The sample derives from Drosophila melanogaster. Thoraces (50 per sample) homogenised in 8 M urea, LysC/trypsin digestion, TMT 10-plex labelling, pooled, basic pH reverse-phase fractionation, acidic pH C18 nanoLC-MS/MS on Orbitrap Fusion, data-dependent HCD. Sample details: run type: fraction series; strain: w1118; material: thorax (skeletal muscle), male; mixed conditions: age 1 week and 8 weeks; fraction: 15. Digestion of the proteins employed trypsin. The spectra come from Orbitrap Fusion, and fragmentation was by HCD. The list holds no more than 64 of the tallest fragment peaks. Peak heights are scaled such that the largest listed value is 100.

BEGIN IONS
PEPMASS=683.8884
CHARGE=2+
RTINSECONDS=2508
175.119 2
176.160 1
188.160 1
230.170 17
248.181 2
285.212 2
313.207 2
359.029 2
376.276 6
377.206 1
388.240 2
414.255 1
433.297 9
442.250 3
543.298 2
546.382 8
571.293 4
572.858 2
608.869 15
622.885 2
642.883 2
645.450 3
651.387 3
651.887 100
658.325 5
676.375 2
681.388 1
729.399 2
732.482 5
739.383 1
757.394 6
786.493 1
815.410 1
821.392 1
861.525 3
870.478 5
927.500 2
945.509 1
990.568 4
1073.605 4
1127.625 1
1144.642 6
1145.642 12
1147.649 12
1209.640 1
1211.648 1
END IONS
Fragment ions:
  376.276 y_1
  433.297 y_2
  546.382 y_3
  645.450 y_4
  732.482 y_5
  861.525 y_6
  990.568 y_7
  377.206 b_1
  821.392 b_5
  442.250 b_2-CH4SO
  571.293 b_3-CH4SO
  658.325 b_4-CH4SO
  757.394 b_5-CH4SO
  870.478 b_6-CH4SO
  927.500 b_7-CH4SO
  651.887 precursor-CH4SO(2+)
  230.170 tag ion
Call: (+229.16)-M(+15.99)EESVLGK(+229.16), probability 0.90
Modifications: a TMT 6/10/11-plex tag on the N-terminus, oxidation on M1 and a TMT 6/10/11-plex tag on K8
Molecular formula: C53[13C]8H105N11[15N]2O19S
Calculated mass: 1365.7579 Da
Precursor mass error: +3.1 ppm
Matched intensity: 67%
Cleavages seen: 7 of 7
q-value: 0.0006
Protein match: mitogen-activated protein kinase kinase (lic, Q9U983)
Protein positions: 143-150
Species: Drosophila melanogaster
Observed mass: 1365.762 Da
Order not shown by the fragments: none